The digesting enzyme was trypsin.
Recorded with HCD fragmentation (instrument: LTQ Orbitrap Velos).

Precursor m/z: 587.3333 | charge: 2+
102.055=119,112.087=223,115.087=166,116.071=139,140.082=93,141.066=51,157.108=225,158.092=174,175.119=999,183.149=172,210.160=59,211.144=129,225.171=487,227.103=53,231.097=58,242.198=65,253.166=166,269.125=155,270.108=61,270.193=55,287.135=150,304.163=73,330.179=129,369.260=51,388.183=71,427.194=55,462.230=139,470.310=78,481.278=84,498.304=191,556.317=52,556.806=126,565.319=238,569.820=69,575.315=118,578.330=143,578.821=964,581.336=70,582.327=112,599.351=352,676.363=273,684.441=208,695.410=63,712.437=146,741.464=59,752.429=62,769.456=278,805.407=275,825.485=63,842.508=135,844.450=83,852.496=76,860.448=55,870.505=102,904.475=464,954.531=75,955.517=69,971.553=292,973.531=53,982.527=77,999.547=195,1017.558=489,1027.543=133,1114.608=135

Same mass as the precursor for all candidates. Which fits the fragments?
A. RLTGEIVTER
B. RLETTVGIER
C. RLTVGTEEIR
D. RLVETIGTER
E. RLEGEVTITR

Option D.

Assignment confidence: 99%
What each peak is:
Imm-E	102.055
Imm-R-NH3	112.087
y1-H2O+	157.108
y1-NH3+	158.092
y1+	175.119
int(ET)	231.097
a2+	242.198
b2-NH3+	253.166
b2+	270.193
y2-NH3+	287.135
y2+	304.163
b3+	369.260
y3-NH3+	388.183
y4+	462.230
a4+	470.310
b4-NH3+	481.278
b4+	498.304
y5+	575.315
precursor-H2O++	578.330
precursor-NH3++	578.821
b5-H2O+	581.336
b5-NH3+	582.327
b5+	599.351
y6+	676.363
a6+	684.441
b6-NH3+	695.410
b6+	712.437
a7+	741.464
b7-NH3+	752.429
b7+	769.456
y7+	805.407
a8+	842.508
b8-H2O+	852.496
b8+	870.505
y8+	904.475
a9+	971.553
b9-NH3+	982.527
b9+	999.547
y9+	1017.558